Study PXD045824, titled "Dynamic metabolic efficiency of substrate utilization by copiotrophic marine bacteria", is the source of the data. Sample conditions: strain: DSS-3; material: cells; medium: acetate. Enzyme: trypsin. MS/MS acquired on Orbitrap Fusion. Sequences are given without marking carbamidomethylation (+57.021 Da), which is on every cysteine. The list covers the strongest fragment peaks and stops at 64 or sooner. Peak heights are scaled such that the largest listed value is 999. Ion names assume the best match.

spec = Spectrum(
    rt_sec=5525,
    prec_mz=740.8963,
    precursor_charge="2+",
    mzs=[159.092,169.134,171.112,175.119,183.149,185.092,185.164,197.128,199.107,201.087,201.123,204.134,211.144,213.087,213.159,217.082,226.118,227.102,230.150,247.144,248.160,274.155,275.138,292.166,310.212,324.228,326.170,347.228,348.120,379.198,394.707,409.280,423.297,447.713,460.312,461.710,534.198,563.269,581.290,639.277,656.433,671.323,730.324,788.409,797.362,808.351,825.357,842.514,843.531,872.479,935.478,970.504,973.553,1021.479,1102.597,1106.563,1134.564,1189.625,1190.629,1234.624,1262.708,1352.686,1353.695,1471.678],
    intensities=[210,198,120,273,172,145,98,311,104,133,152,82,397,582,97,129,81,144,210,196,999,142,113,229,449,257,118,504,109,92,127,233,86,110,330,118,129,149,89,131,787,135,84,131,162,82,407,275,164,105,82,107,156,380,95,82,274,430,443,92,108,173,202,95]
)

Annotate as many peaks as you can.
{"y2": 248.160, "y3": 347.228, "y4": 460.312, "y6": 656.433, "y7": 842.514, "y8": 973.553, "y9": 1102.597, "y10": 1189.625, "y11": 1352.686, "b2": 292.166, "b3": 379.198, "b5": 639.277, "b6": 825.357, "b7²⁺": 461.710, "b8": 1021.479, "b9": 1134.564, "y2-H2O": 230.150, "b2-H2O": 274.155, "b2-NH3": 275.138, "a6": 797.362, "a9": 1106.563, "internal PV-CO": 169.134, "internal VI-CO": 185.164, "internal PV": 197.128, "internal VT": 201.123, "internal VI": 213.159, "internal SE": 217.082, "internal PVI": 310.212, "internal SEM": 348.120, "internal PVIV": 409.280, "internal SEMW": 534.198, "immonium W": 159.092, "y10 isotope": 1190.629, "y11 isotope": 1353.695}

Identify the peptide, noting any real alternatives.
KYSEMWPVIVTK
Match probability: 99%

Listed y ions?
y2, y3, y4, y6, y7, y8, y9, y10 and y11.